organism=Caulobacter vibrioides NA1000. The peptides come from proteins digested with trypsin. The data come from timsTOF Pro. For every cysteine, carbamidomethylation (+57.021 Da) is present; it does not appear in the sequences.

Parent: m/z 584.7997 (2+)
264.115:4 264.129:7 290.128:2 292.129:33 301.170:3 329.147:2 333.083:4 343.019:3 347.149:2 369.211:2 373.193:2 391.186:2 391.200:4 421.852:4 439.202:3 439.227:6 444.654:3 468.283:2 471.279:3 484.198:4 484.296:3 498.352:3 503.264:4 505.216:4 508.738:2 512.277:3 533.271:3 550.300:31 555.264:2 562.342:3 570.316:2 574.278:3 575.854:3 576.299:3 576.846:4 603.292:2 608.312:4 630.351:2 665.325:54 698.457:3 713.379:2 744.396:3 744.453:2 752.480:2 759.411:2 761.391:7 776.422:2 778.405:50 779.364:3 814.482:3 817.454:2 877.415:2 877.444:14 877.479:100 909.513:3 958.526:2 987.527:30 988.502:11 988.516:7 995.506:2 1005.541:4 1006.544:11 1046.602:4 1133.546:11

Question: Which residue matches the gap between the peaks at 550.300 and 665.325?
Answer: The observed gap, 115.025, agrees with the residue mass of aspartate (D), 115.027.

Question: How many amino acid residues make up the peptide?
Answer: It contains 9 residues.

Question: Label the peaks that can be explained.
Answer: 550.300: y4; 665.325: y5 +D; 778.405: y6 +L; 877.479: y7 +V; 1005.541: y8 +Q; 503.264: y8++; 292.129: b2 +YQ; 391.200: b3 +V; 533.271: y4-NH3; 761.391: y6-NH3; 987.527: y8-H2O; 988.516: y8-NH3; 373.193: b3-H2O; 264.129: a2; 576.299: p-NH3++

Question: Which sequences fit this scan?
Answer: {"YQVLDFLDR": "99%"}

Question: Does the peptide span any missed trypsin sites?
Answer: The peptide contains none.

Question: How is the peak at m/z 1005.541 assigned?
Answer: Peak m/z 1005.541 -> y8: the last 8 residues (QVLDFLDR), charge 1+.